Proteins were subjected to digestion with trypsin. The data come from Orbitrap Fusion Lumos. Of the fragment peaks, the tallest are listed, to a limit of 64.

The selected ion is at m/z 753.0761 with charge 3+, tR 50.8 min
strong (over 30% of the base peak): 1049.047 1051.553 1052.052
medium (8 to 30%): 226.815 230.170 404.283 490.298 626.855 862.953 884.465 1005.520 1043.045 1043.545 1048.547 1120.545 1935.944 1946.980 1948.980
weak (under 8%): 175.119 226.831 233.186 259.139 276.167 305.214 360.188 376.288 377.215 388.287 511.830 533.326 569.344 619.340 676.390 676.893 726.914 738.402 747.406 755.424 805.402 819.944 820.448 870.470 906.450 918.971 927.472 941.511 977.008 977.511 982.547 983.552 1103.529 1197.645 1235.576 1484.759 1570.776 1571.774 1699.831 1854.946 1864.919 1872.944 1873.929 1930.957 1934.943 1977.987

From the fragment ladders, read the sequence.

The precursor at m/z 753.0761 with charge 3+ has a neutral mass of 2256.206 Da.

y series (read from the C-terminus; start 19.018, water plus a proton):
y1 175.119: +156.101 = R
y2 276.167: +101.048 = T
y3 377.215: +101.048 = T
y4 490.298: +113.083 = L/I
y5 619.340: +129.042 = E
y 805.402: +186.062 = a gap, perhaps W, or A + D, or E + G
y 906.450: +101.048 = T
y 1005.520: +99.070 = V
y 1120.545: +115.025 = D
y 1235.576: +115.031 = D
Last y -> MH+ (whole peptide): 1021.64 = an open gap

Reading from the N-terminal end, the b series starts at a proton (1.007):
b1 404.283: +403.276 = V with the terminal +304.21
b2 533.326: +129.043 = E

Across the two ladders, b 533.326 to the complement of y 1235.576: 489.32 = a gap, perhaps G + K(+304.21)

The steps fix [TMTpro]-VE<489.32>DDVT<186.062>ELTTR, where a mass stands for residues that they leave open. L stands for leucine or isoleucine, which have the same mass.

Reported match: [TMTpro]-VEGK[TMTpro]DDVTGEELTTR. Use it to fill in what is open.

- GK[TMTpro]: calculated 489.324, observed 489.32
- GE: calculated 186.064, observed 186.062
The peptide's calculated mass is 2256.209 Da.

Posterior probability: 99%
What each peak is:
  175.119 y1+
  259.139 y2-NH3+
  276.167 y2+
  305.214 cleaved tag
  360.188 y3-NH3+
  376.288 a1+
  377.215 y3+
  404.283 b1+
  490.298 y4+
  511.830 b4++
  533.326 b2+
  569.344 b5++
  619.340 y5+
  626.855 b6++
  676.390 b7++
  726.914 b8++
  747.406 prec-NH3+++
  755.424 b9++
  805.402 y7+
  819.944 b10++
  820.448 b10++ isotope
  862.953 y13++
  884.465 b11++
  906.450 y8+
  927.472 y14++
  1005.520 y9+
  1103.529 y10-NH3+
  1120.545 y10+
  1235.576 y11+